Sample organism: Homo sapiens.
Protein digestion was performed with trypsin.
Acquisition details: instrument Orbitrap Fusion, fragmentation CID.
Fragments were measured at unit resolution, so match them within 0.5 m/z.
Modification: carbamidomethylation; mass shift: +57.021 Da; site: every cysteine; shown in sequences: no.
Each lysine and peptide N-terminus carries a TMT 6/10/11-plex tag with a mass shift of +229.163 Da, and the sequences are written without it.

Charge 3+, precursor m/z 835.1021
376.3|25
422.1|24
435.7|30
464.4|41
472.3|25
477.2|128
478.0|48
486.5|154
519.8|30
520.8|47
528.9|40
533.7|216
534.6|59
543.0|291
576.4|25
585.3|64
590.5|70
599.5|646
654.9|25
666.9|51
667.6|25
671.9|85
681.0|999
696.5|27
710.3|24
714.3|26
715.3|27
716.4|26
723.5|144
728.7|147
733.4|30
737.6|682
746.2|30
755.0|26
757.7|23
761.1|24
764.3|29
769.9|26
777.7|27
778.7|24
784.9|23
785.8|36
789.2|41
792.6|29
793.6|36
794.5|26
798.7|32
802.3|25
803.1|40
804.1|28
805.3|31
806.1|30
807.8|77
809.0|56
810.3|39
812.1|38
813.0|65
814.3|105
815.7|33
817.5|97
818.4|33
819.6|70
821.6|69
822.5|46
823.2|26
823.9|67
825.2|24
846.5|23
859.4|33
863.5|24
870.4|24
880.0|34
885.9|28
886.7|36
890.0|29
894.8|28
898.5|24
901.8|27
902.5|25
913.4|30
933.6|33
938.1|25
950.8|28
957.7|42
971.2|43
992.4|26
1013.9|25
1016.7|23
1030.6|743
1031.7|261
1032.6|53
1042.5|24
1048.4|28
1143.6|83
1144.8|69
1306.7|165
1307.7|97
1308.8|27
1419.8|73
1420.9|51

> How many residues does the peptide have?
19 residues in total.

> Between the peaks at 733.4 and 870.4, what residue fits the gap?
Difference 137.0, in line with histidine (H) (residue mass 137.1).

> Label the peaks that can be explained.
b7-H2O++ = 477.2 | b7++ = 486.5 | b8++ = 543.0 | b9++ = 599.5 | b10-H2O++ = 671.9 | b10++ = 681.0 | b11-H2O++ = 728.7 | b5 = 733.4 | b11++ = 737.6 | y13++ = 817.5 | y6 = 846.5 | b6 = 870.4 | y7 = 933.6 | y8 = 1030.6 | y8 13C = 1031.7 | y9 = 1143.6 | y9 13C = 1144.8 | y10 = 1306.7 | y10 13C = 1307.7 | y11 = 1419.8 | y11 13C = 1420.9

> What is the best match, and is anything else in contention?
DAVMSHTLIYIPSYFDFVR
Probability correct: 99%

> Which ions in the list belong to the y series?
y6, y7, y8, y9, y10, y11 and y13.

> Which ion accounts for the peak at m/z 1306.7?
m/z 1306.7 is y10: the last 10 residues (YIPSYFDFVR), charge 1+.